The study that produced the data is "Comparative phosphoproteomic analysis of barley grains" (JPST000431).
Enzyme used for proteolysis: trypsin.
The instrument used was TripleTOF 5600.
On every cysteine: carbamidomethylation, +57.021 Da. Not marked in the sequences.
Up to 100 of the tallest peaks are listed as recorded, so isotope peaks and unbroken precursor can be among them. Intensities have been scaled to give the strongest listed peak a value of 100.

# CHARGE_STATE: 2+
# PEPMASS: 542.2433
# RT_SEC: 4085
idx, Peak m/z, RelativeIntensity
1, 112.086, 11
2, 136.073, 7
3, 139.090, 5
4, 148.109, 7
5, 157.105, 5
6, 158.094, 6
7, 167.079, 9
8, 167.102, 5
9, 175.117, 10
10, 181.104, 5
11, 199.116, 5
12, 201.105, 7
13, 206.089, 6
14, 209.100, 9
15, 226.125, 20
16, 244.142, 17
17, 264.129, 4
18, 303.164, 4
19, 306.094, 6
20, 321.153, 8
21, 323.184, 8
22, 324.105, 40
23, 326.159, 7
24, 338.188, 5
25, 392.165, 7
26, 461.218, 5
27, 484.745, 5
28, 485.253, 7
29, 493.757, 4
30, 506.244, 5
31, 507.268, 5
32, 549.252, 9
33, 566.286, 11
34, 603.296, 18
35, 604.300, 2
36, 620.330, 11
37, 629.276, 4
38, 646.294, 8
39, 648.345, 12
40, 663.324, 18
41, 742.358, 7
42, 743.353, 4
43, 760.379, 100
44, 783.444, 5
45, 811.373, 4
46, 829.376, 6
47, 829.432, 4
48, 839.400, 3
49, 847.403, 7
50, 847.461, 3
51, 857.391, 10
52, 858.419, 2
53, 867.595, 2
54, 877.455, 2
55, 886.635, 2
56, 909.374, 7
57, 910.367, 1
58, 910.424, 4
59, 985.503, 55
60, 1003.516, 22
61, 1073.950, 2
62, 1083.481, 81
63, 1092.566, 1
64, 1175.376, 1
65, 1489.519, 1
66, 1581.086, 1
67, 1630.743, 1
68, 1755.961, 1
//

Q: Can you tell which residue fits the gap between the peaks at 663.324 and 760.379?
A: The peaks are 97.055 apart, matching proline (P) with residue mass 97.053.

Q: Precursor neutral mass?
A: 1082.472 Da [(m/z − 1.00728) × 2].

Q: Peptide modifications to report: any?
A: Affirmative: phosphorylation on S2.

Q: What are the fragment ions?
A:
760.38: y6
1083.48: prec
324.11: b2
226.13: b2-98
663.32: y5
112.09: imm R-17
566.29: y4
175.12: y1
549.25: y4-17
646.29: y5-17
321.15: y2-17
323.18: b3-98
136.07: imm Y
392.17: internal PMY
909.37: b7
158.09: y1-17
306.09: b2-18
338.19: y2

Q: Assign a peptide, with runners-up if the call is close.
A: {"RS[Phospho]PPPMYR": "99%"}

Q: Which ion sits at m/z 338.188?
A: You are looking at y2 at m/z 338.188, which corresponds to the last 2 residues (YR), charge 1+.

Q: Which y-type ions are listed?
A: y1, y2, y4, y5 and y6.

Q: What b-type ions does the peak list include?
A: b2 and b7.

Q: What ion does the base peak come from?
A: At m/z 760.379 the ion is y6, which denotes the last 6 residues (PPPMYR), charge 1+.